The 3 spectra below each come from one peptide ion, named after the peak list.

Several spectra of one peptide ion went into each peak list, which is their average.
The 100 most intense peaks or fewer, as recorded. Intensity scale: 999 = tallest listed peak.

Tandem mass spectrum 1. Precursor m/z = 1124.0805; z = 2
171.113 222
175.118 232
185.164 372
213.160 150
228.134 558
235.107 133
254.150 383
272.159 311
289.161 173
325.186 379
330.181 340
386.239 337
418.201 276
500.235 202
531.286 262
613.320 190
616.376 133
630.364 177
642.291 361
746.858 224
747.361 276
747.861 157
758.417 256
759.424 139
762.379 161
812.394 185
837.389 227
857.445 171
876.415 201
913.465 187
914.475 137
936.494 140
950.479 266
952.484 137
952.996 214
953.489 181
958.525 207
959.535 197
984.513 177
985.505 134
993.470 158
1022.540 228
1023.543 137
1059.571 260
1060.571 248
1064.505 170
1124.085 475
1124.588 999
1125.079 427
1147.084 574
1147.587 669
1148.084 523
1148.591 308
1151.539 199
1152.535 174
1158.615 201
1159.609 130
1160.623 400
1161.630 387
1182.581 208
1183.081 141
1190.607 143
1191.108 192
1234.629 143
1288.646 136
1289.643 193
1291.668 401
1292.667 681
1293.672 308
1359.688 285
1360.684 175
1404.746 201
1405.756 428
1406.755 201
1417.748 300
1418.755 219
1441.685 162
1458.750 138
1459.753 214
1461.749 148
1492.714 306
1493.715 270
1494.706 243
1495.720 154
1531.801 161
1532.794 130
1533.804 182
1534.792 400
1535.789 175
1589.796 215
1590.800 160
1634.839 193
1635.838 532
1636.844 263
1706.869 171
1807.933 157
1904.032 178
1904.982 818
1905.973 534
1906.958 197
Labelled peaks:
175.118 → y1
289.161 → y2
418.201 → y3
531.286 → y4
630.364 → y5
1292.667 → y11
1405.756 → y12
1534.792 → y13
1635.838 → y14
1706.869 → y15
1807.933 → y16
1904.982 → y17
952.996 → y17(2+)
171.113 → b2
272.159 → b3
1288.646 → b13
613.320 → y5-NH3
254.150 → b3-H2O
325.186 → b4-H2O
1124.085 → p(2+)
500.235 → internal PTATE
953.489 → y17(2+) M+1
1124.588 → p(2+) M+1
1125.079 → p(2+) M+2
1289.643 → b13 M+1
1293.672 → y11 M+1
1406.755 → y12 M+1
1535.789 → y13 M+1
1636.844 → y14 M+1
1905.973 → y17 M+1
1906.958 → y17 M+2
Best match: AVTAPTATEIMTTSIQ(deam)VLENR, probability 99%
Formula: C95H163N25O35S
Organism: Escherichia coli

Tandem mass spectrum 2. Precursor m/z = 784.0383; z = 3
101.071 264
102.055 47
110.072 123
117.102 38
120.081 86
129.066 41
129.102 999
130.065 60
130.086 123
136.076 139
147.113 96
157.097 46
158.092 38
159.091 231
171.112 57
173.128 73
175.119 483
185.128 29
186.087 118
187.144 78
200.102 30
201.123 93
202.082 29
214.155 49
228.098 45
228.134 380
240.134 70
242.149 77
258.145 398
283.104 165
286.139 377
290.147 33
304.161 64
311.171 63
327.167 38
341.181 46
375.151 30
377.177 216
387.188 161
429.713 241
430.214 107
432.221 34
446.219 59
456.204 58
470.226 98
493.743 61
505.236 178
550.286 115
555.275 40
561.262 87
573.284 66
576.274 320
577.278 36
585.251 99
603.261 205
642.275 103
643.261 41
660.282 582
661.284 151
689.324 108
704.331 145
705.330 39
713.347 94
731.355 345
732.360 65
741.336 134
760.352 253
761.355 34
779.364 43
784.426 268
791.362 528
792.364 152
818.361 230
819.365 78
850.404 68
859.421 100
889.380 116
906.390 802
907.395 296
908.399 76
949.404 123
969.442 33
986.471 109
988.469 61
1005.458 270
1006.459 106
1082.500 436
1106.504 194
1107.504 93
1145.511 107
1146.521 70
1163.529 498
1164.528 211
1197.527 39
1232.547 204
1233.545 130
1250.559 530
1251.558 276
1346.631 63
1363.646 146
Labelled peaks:
175.119 → y1
290.147 → y2
377.177 → y3
505.236 → y4
576.274 → y5
704.331 → y6
791.362 → y7
906.390 → y8
1005.458 → y9
1106.504 → y10
1163.529 → y11
1250.559 → y12
1363.646 → y13
158.092 → y1-NH3
1145.511 → y11-H2O
1232.547 → y12-H2O
643.261 → b6-H2O
969.442 → b9-H2O
130.086 → a1
129.102 → internal GV-CO
157.097 → internal GV
173.128 → internal LS-CO
200.102 → internal QA
201.123 → internal LS
214.155 → internal QL-CO
228.134 → internal VQ
240.134 → internal LSG-H2O
242.149 → internal QL
258.145 → internal LSG
375.151 → internal TTDG
101.071 → immonium Q
102.055 → immonium E
577.278 → y5 M+1
705.330 → y6 M+1
792.364 → y7 M+1
907.395 → y8 M+1
908.399 → y8 M+2
1006.459 → y9 M+1
1107.504 → y10 M+1
1146.521 → y11-H2O M+1
1164.528 → y11 M+1
1233.545 → y12-H2O M+1
1251.558 → y12 M+1
Best match: (cm)-VETTDGVVQLSGTVDSQAQSDR, probability 99%
Formula: C94H156N28O42
Organism: Escherichia coli

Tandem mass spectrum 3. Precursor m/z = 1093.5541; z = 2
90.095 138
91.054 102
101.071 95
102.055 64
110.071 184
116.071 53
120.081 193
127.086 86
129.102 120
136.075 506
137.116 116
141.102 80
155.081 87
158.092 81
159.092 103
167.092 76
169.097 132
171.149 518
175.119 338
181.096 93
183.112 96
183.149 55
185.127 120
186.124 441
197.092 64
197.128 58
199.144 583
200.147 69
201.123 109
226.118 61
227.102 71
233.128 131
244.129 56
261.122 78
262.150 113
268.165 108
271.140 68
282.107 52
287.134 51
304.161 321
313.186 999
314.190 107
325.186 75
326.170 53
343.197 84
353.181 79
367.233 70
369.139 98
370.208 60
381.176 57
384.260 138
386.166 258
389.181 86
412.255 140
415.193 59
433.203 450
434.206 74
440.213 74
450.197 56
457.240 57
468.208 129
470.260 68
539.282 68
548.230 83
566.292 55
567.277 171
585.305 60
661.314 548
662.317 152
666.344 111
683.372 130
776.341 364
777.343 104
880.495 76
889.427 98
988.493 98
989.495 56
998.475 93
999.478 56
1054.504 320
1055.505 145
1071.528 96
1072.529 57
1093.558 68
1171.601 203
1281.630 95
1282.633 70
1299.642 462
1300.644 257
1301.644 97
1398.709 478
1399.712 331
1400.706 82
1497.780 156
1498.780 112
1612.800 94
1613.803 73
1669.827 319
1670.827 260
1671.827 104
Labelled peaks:
175.119 → y1
304.161 → y2
433.203 → y3
548.230 → y4
661.314 → y5
776.341 → y6
889.427 → y7
988.493 → y8
199.144 → b2
313.186 → b3
412.255 → b4
683.372 → b7
158.092 → y1-NH3
287.134 → y2-NH3
415.193 → y3-H2O
566.292 → b6-H2O
567.277 → b6-NH3
666.344 → b7-NH3
171.149 → a2
384.260 → a4
1093.558 → p(2+)
271.140 → internal NVG
370.208 → internal VNVG
386.166 → internal NVGD
102.055 → immonium E
200.147 → b2 M+1
314.190 → b3 M+1
434.206 → y3 M+1
662.317 → y5 M+1
777.343 → y6 M+1
989.495 → y8 M+1
Best match: VVNVGDVVEVM(cam)VLDIDEER, probability 95%
Formula: C93H156N24O34S
Organism: Escherichia coli

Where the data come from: Taxon: Escherichia coli. Frag. method: HCD.